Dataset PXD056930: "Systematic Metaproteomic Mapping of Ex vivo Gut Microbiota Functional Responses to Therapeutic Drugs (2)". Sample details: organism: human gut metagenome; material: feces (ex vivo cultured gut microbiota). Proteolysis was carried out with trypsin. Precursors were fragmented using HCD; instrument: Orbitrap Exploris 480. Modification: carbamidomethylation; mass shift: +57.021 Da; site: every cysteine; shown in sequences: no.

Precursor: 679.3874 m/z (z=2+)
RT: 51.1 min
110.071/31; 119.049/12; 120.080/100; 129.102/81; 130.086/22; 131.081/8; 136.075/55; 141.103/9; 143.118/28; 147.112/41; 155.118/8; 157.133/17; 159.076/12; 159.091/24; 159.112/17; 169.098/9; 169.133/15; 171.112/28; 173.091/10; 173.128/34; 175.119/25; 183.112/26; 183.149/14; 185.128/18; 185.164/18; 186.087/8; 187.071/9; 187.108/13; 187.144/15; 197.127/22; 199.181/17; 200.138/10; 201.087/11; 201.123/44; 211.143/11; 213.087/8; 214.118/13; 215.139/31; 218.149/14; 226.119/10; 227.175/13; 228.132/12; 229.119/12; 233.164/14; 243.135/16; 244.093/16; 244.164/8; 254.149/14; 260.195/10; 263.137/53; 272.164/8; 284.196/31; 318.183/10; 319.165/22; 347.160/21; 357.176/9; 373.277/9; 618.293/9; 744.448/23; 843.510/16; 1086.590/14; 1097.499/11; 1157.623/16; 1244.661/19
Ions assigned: {"y1-H2O": 129.102, "y1-NH3": 130.086, "y1": 147.112, "a2": 173.128, "b2-H2O": 183.112, "b2": 201.123, "a3": 244.164, "b3-H2O": 254.149, "y2": 260.195, "b3": 272.164, "QVE internal": 357.176, "y3": 373.277, "y6": 744.448, "y7": 843.510, "y9": 1086.590, "y10": 1157.623, "y11": 1244.661}
Match: ISADQVEELLLK
Confidence in the match: high, 90%
Not ruled out: -
Error: +7.5 ppm | Explained intensity: 31% | Bond coverage: 8 of 11 | Observed mass: 1356.760 Da